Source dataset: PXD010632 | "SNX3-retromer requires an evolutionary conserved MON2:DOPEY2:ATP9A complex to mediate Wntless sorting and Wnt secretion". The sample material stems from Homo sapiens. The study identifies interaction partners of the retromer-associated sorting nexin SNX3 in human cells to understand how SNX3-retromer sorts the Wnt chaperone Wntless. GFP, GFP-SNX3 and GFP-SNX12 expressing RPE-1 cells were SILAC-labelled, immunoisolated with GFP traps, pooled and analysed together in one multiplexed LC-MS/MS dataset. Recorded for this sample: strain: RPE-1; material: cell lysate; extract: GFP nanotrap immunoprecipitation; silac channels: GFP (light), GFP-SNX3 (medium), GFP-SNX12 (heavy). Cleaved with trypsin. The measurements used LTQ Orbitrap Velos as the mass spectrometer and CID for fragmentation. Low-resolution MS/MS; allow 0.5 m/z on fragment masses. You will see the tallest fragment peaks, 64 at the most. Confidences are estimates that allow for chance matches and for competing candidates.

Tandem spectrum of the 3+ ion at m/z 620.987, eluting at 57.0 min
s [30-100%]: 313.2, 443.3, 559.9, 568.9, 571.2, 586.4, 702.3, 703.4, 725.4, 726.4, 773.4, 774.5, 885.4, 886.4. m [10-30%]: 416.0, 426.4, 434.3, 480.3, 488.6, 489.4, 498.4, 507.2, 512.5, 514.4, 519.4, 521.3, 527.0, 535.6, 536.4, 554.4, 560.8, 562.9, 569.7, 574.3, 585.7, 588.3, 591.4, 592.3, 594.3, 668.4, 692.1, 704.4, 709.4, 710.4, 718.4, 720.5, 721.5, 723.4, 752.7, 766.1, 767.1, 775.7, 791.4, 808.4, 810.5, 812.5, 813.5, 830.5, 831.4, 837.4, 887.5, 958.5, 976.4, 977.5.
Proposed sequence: EIVHIQAGQC[Carbamidomethyl]GNQIGTK[Label:13C(6)15N(2)] (0.99)
Formula: C71[13C]6H129N23[15N]2O26S
Theoretical neutral mass: 1859.9403 Da
Matched intensity: 46%
Bonds covered: 10 of 16
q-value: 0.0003
From protein: Tubulin beta-6 chain (TUBB6, Q9BUF5)
Residues: 3-19
Measured neutral mass: 1859.939 Da
Fragment matches: y7 725.4 | y8 885.4 | y11 2+ 571.2 | b10-H2O 2+ 559.9 | b7-H2O 773.4 | b10 2+ 568.9 | y8 2+ 443.3 | y7 M+1 726.4 | y3 313.2 | y8 M+1 886.4 | b13 2+ 718.4 | y6 668.4 | b6 720.5 | y4 426.4 | b5 592.3 | y5 554.4 | b7 791.4 | y13 2+ 692.1 | b6 M+1 721.5 | b8-H2O 830.5